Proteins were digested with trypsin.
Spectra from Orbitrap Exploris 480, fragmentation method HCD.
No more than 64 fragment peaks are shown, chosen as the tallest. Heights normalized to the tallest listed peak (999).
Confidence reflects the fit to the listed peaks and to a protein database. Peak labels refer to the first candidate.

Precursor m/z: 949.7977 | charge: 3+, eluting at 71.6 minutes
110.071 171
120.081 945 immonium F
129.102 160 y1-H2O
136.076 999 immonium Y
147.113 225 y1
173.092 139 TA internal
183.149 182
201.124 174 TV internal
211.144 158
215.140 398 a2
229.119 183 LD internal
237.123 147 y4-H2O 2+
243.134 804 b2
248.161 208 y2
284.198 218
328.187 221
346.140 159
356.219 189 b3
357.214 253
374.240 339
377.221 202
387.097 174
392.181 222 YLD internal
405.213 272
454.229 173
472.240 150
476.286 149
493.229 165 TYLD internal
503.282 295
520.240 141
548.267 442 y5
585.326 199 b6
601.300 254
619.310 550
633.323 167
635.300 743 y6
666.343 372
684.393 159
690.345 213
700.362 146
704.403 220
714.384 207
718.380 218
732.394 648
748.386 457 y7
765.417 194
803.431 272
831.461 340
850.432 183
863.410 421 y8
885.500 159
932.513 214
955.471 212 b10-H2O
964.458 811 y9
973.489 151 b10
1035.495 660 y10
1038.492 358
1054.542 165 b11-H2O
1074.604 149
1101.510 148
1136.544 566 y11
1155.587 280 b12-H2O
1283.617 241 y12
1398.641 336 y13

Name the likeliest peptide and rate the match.
LELTAGDTATVTYLDFTATDISGNETK
Posterior probability: 99%

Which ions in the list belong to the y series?
y1, y2, y5, y6, y7, y8, y9, y10, y11, y12 and y13.

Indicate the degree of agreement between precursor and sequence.
The calculated value is m/z 949.7976, and the resulting error is +0.1 ppm.

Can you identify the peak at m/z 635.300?
m/z 635.300 is due to y6, that is, the last 6 residues (SGNETK), charge 1+.

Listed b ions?
b2, b3, b6 and b10.